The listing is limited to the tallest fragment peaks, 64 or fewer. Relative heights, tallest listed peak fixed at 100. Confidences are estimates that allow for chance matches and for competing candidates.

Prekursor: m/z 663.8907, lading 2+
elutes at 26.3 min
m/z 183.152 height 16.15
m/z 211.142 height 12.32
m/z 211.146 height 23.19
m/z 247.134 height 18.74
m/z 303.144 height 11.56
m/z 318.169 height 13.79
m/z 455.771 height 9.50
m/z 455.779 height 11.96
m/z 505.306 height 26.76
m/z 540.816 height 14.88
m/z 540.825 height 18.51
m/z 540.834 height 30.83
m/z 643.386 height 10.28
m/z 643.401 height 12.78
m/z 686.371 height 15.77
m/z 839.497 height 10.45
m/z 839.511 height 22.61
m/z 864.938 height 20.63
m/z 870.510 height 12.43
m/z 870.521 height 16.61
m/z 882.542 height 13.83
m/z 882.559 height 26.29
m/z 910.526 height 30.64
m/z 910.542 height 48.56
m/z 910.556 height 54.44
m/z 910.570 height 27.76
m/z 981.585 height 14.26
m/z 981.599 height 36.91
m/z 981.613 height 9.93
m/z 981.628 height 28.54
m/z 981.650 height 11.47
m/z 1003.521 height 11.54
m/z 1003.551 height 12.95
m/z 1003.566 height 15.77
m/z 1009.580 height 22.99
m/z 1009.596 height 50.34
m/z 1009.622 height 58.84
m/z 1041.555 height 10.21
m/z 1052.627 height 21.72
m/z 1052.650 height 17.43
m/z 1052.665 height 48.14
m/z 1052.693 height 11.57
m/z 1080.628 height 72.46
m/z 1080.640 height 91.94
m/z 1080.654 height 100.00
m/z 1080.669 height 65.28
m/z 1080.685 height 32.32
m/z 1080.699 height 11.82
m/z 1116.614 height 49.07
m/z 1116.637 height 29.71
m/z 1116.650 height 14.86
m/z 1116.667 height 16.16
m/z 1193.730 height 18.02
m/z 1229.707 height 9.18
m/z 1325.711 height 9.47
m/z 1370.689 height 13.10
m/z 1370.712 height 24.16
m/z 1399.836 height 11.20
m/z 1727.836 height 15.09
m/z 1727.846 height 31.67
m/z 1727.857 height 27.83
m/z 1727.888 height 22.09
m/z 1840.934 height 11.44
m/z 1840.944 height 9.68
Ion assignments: 318.17 is y3, 1003.55 is y9, 1116.64 is y10, 1229.71 is y11, 211.15 is b2, 643.39 is b5, 839.51 is b7, 910.56 is b8, 455.78 is b8 2+, 1009.62 is b9, 505.31 is b9 2+, 1080.65 is b10, 540.83 is b10 2+, 1193.73 is b11, 183.15 is a2, 882.56 is a8, 981.63 is a9, 1052.67 is a10
Potential peptides:
1) PILYRPVAVALD (almost certain, 99%)
Precursor error: -2.9 ppm | Explained intensity: 34% | Backbone bonds with an ion: 9 of 11 | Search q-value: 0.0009 | Protein match: Pyruvate kinase PKM (PKM, P14618) | Organism: Homo sapiens

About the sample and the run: Sample from Homo sapiens. The sample: run type: fraction series; strain: IHW09084; material: HLA-homozygous B lymphoblastoid cells; medium: RPMI with 15% fetal bovine serum and sodium pyruvate; extract: HLA-DQ-bound peptides (SPVL3 antibody affinity eluate); fraction: RP-HPLC fraction 23. No protease was added before measurement. Recorded on TripleTOF 5600.